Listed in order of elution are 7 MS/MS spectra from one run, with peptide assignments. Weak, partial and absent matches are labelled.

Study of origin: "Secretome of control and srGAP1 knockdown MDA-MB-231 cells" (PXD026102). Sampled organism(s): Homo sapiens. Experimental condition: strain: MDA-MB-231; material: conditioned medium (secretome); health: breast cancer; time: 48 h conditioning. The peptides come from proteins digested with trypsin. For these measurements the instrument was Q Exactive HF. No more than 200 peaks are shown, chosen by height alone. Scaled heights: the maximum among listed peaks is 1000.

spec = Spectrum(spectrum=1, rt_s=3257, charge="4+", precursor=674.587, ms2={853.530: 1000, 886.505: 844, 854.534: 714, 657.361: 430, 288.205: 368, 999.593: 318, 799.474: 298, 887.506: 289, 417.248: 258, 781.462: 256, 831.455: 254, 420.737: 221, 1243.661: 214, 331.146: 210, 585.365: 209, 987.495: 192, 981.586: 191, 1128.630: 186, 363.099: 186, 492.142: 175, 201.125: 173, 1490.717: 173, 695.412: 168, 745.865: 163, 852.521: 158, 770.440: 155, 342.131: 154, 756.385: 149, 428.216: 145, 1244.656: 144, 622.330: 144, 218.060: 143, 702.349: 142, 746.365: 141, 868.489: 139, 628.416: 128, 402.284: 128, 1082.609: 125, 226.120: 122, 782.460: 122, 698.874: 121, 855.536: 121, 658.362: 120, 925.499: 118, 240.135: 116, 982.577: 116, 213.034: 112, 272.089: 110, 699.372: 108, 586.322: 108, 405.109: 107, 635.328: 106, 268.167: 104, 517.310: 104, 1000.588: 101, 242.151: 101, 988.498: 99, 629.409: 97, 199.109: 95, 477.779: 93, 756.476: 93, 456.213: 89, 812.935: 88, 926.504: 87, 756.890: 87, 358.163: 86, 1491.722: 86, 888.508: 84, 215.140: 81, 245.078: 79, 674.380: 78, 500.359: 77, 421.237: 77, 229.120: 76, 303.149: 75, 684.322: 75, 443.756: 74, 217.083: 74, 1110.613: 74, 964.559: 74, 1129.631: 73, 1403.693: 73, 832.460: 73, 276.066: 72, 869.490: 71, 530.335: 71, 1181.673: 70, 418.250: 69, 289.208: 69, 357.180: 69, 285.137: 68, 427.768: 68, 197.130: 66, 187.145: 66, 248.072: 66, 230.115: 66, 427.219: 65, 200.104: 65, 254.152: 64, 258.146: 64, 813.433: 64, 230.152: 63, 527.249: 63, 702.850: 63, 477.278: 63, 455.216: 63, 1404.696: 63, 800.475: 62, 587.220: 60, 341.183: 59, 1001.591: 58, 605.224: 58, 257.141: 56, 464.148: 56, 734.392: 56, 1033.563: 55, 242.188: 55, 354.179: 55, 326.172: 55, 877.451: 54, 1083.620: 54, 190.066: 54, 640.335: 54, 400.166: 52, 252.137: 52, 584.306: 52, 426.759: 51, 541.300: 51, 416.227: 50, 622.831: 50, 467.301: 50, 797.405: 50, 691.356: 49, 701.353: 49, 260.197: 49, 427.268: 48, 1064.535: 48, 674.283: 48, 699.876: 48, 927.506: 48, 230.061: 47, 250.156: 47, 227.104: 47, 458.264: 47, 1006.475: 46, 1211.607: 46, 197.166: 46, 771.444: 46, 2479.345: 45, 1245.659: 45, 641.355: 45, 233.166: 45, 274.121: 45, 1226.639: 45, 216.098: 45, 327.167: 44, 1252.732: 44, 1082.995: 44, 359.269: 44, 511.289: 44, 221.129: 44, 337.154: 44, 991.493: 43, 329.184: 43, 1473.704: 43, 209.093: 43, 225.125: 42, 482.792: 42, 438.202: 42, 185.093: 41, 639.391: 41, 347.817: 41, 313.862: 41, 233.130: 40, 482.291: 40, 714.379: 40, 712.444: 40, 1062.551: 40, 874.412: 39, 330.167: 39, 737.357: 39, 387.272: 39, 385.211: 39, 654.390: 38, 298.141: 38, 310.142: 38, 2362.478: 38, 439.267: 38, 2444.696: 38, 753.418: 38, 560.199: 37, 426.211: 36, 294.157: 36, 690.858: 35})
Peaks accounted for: none
Peptide: none found

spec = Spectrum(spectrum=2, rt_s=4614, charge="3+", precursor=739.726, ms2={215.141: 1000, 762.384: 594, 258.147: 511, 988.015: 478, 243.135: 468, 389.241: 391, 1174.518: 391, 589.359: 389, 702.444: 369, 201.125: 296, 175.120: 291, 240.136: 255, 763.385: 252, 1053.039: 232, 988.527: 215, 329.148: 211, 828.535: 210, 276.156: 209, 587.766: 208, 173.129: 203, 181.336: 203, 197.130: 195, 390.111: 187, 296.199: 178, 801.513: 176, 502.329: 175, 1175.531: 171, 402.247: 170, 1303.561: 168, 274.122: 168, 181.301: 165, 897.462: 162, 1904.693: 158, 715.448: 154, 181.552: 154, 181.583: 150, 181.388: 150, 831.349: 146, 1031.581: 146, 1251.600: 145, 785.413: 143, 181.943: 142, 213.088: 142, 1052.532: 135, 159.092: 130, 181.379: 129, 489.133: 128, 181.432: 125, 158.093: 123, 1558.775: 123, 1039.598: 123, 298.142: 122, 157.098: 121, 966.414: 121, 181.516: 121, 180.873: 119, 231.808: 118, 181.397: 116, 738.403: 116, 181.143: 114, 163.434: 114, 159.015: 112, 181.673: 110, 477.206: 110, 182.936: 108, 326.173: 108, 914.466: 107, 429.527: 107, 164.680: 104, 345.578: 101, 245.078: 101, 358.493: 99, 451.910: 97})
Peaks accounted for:
a2 215.141
b2 243.135
y2-H2O 258.147
y2 276.156
b3-H2O 326.173
int. NDV 329.148
y3 389.241
int. C(cam)ND 390.111
y4 502.329
y5 589.359
y6 702.444
y7 801.513
b7 914.466
y16++ 988.015
y17++ 1052.532
y17++ 13C 1053.039
Peptide: IETE(cam)LRDIC(cam)NDVLSLLEK
Match confidence: very low, 35%
Runners-up: IETELRD(cam)IC(cam)NDVLSLLEK, very low, 35%

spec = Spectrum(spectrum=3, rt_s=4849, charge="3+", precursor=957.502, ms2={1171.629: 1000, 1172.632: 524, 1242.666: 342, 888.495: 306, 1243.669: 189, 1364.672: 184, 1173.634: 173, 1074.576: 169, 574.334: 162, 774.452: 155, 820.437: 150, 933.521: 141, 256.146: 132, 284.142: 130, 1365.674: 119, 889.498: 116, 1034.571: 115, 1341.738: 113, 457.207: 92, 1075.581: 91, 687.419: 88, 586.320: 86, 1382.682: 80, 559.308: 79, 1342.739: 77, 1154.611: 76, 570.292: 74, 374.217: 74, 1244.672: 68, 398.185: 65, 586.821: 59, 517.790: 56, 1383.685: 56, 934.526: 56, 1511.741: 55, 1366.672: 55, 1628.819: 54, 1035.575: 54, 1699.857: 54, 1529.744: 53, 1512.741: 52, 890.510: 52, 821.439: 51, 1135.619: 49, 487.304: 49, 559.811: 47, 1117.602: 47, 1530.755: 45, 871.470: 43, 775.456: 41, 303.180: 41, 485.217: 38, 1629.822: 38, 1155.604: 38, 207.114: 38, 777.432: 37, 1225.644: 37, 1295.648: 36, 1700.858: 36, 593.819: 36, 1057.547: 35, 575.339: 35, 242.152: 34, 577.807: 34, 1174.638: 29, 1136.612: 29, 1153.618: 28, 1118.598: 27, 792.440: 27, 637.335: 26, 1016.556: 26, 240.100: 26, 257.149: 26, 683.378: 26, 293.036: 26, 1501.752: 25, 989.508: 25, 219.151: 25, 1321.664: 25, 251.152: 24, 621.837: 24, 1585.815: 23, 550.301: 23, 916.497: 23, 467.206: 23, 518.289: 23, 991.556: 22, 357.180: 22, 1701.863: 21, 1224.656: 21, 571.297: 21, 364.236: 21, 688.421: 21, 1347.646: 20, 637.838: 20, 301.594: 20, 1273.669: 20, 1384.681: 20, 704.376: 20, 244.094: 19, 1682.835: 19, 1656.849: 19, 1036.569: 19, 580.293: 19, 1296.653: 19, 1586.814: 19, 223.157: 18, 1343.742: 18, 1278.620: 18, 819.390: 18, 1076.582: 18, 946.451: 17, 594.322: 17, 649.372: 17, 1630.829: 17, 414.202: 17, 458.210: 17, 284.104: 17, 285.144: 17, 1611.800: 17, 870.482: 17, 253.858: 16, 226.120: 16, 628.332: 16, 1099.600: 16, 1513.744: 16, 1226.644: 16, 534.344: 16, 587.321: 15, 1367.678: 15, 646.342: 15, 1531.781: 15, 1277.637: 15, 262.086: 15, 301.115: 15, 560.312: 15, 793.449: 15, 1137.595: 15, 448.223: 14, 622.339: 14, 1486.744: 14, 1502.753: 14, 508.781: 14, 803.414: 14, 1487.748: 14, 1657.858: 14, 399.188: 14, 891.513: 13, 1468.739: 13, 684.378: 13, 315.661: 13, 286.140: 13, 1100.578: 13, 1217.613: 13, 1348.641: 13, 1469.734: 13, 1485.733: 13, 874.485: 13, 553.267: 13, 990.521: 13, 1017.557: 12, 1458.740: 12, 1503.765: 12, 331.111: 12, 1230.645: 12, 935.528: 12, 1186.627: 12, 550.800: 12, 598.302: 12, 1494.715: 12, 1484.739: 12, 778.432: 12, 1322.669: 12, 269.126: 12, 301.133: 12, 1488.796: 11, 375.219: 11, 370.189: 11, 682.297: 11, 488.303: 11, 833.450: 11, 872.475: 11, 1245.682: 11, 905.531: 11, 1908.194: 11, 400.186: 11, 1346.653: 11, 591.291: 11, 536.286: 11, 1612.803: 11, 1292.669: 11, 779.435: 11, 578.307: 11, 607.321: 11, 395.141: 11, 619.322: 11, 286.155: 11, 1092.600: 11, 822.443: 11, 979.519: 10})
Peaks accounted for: none
Peptide: none found

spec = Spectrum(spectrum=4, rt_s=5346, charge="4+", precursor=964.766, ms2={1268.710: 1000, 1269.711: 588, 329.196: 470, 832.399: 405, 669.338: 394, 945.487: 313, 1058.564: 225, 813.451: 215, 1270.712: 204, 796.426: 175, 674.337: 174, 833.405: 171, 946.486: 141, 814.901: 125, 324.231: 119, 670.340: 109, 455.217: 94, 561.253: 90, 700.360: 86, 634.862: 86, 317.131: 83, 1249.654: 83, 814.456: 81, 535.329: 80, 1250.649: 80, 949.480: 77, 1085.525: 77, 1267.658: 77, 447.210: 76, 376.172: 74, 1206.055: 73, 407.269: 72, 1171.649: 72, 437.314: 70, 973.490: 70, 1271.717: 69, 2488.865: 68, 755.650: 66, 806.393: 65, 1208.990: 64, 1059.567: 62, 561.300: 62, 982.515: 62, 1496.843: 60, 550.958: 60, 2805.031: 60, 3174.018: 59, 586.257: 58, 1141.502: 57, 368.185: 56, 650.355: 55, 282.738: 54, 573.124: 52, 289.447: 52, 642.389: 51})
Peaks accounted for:
int. IPL 324.231
y3 329.196
int. IPLL 437.314
int. PELD 455.217
int. PELDM 586.257
y11++ 634.862
y6 669.338
y6 13C 670.340
b6 700.360
b7-NH3 796.426
b14-NH3++ 806.393
b7 813.451
b7 13C 814.456
b14++ 814.901
y7 832.399
y7 13C 833.405
y8 945.487
y8 13C 946.486
b17++ 949.480
y9 1058.564
y9 13C 1059.567
y10 1171.649
b11-H2O 1249.654
b11-H2O 13C 1250.649
b11 1267.658
y11 1268.710
y11 13C 1269.711
y11 13C2 1270.712
y11 13C3 1271.717
Peptide: QLESNKIPELDMTEVVAPFM(ox)ANIPLLLYPQDGPR via the M+1 peak
Match confidence: moderate, 75%
Runners-up: QLESNKIPELDMTEVVAPFM(ox)AN(deam)IPLLLYPQDGPR, very low, 10%; QLESNKIPELDMTEVVAP(ox)FMANIPLLLYPQDGPR via the M+1 peak, very low, 5%

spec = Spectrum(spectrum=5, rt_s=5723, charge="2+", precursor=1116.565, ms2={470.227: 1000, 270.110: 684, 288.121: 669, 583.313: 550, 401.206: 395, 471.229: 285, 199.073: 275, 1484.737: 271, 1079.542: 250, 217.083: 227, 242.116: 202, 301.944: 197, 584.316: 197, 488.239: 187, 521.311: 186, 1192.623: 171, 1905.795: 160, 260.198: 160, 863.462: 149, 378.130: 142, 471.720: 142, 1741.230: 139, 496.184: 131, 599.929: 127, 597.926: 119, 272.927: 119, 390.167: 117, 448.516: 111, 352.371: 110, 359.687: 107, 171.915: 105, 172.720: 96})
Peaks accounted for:
b2-H2O 199.073
b2 217.083
y2 260.198
b3-H2O 270.110
b3 288.121
b4 401.206
b5-H2O 470.227
b5-H2O 13C 471.229
b5 488.239
y4 521.311
b6-H2O 583.313
b6-H2O 13C 584.316
y7 863.462
y9 1079.542
y10 1192.623
y12 1484.737
Peptide: (fo)-STAISLFYELSENDLNFIK
Match confidence: high, 90%
PTMs: formylation on the N-terminus

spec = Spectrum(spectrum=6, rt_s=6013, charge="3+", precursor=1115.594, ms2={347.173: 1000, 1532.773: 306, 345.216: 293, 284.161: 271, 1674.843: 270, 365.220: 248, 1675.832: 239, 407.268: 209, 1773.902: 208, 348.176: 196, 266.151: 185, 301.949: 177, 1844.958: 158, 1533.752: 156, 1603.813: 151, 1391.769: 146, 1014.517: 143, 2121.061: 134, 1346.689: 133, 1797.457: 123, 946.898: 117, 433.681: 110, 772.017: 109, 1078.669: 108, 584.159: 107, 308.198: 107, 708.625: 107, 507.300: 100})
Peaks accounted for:
int. PVS-H2O 266.151
int. PVS 284.161
int. PLP 308.198
y3 345.216
b3 347.173
b3 13C 348.176
int. VPLP 407.268
y13 1532.773
y14 1603.813
y15 1674.843
y15 13C 1675.832
y16 1773.902
y17 1844.958
y19 2121.061
Peptide: AQFVPLPVSVSVEFAVAATDC(cam)IAK(cam)EVVDPTK
Match confidence: very low, 10%
Runners-up: AQFVPLPVSVSVEFAVAATDC(cam)IAKE(cam)VVDPTK, very low, 10%; AQFVPLPVSVSVEFAVAATD(cam)C(cam)IAKEVVDPTK, very low, 10%; AQFVPLPVSVSVEFAVAATDC(cam)IAKEVVD(cam)PTK, very low, 10%

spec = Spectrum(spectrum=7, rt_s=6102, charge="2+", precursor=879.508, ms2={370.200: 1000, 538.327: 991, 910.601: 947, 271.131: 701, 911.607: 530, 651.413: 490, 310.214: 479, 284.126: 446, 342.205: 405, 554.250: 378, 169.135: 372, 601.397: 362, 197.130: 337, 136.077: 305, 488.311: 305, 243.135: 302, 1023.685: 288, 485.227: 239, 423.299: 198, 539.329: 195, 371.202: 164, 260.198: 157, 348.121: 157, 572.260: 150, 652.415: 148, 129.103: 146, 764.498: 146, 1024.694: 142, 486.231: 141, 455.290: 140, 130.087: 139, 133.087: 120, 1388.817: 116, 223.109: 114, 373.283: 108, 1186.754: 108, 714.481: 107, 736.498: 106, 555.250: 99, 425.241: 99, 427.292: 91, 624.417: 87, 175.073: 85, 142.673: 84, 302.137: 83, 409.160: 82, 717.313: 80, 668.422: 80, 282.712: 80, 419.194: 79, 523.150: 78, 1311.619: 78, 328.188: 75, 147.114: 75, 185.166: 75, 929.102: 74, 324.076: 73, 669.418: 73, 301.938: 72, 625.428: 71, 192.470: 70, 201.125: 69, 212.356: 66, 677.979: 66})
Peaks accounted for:
y1-H2O 129.103
y1-NH3 130.087
immonium Y 136.077
y1 147.114
int. PV-CO 169.135
int. PV 197.130
a2 243.135
y2 260.198
b2 271.131
int. VDS-H2O 284.126
int. VDS 302.137
int. LPV 310.214
int. IVD 328.188
a3 342.205
b3 370.200
b3 13C 371.202
y3 373.283
int. LPVI 423.299
int. ILDI 455.290
b4 485.227
b4 13C 486.231
y4 488.311
int. PVILD 538.327
int. PVILD 13C 539.329
b5-H2O 554.250
b5-H2O 13C 555.250
b5 572.260
y5 601.397
int. PVILDI 651.413
int. PVILDI 13C 652.415
y6 714.481
b6-H2O 717.313
y8 910.601
y8 13C 911.607
y9 1023.685
y9 13C 1024.694
y10 1186.754
y12 1388.817
Peptide: (fo)-EIVDSYLPVILDIIK
Match confidence: high, 90%
PTMs: formylation on the N-terminus